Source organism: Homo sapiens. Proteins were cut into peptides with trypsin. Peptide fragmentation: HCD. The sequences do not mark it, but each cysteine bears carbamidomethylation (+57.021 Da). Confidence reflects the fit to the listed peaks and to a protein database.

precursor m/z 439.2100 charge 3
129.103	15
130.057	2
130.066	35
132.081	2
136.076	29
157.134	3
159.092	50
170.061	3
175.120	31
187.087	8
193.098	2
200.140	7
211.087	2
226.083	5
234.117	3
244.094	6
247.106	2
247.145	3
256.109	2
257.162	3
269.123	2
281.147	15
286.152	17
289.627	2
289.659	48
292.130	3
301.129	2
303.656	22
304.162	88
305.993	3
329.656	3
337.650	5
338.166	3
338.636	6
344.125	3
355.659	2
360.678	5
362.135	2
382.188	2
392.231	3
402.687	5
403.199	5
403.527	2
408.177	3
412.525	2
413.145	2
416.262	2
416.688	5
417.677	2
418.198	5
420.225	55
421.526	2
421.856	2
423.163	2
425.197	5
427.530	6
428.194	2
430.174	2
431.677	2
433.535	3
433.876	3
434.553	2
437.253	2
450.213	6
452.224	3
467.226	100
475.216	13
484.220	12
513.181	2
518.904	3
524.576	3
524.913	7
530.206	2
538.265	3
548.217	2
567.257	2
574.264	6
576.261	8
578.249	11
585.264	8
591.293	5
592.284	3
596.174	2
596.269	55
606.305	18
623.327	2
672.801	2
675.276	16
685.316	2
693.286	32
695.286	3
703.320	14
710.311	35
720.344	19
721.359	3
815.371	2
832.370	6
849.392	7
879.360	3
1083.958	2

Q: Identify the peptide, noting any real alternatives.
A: KAGYWNEYER - very strong

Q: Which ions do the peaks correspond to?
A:
m/z 136.076: imm Y
m/z 159.092: imm W
m/z 175.120: y1
m/z 200.140: b2
m/z 226.083: int. NE-H2O
m/z 234.117: y3++
m/z 244.094: int. NE
m/z 257.162: b3
m/z 286.152: y2-H2O
m/z 292.130: int. AGY
m/z 301.129: int. WN
m/z 303.656: b5++
m/z 304.162: y2
m/z 355.659: y5++
m/z 360.678: b6++
m/z 392.231: a4
m/z 403.199: b4-NH3
m/z 416.688: b7-NH3++
m/z 420.225: b4
m/z 425.197: b7++
m/z 430.174: int. WNE
m/z 433.535: prec-NH3+++
m/z 467.226: y3
m/z 596.269: y4
m/z 606.305: b5
m/z 693.286: y5-NH3
m/z 703.320: b6-NH3
m/z 710.311: y5
m/z 720.344: b6
m/z 832.370: b7-NH3
m/z 849.392: b7
m/z 879.360: y6-NH3

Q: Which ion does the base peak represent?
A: m/z 467.226 = y3; the last 3 residues (YER), charge 1+.

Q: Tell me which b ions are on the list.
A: b2, b3, b4, b5, b6 and b7.

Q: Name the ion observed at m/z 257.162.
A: The ion b3 gives the peak at m/z 257.162; it corresponds to the first 3 residues (KAG), charge 1+.